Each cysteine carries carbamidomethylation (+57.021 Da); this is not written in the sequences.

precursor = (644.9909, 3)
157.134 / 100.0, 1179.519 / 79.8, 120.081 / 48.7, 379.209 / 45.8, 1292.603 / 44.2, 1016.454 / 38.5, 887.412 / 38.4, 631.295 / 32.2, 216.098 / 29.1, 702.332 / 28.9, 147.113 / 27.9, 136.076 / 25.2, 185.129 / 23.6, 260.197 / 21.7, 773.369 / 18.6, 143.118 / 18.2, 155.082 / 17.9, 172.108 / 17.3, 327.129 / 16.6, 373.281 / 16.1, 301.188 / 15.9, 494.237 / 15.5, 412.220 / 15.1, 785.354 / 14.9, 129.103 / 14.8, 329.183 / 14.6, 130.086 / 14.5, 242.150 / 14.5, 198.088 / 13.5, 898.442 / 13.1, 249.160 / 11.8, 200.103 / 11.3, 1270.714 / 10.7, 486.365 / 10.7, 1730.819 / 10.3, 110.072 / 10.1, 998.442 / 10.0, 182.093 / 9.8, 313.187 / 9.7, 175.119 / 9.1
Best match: AIQSAGIIYENAAHDFGR (99%)
Molecular formula: C85H129N25O27; Theoretical neutral mass: 1931.9490 Da; Share of listed intensity explained: 70%; Cleavages seen: 12 of 17
Fragment annotation: a2 157.134; y10 1179.519; imm(F) 120.081; y3 379.209; y11 1292.603; y9 1016.454; y8 887.412; y5 631.295; int. QS 216.098; y6 702.332; imm(Y) 136.076; b2 185.129; y7 773.369; y4 494.237; int. IQS 329.183; int. IQ 242.150; int. QS-H2O 198.088; y16-H2O 1730.819; imm(H) 110.072; y9-H2O 998.442; b3 313.187; y1 175.119

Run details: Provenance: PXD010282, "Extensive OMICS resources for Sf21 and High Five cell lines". The study's record names Spodoptera frugiperda and Trichoplusia ni. Experimental condition: strain: Sf21; material: cells; extract: tryptic peptides, high pH reversed-phase prefractionated; method: MaxQuant Andromeda peak list, HCD FTMS. The sample was digested using trypsin. The software merged each recognised isotope cluster into one peak at charge 1.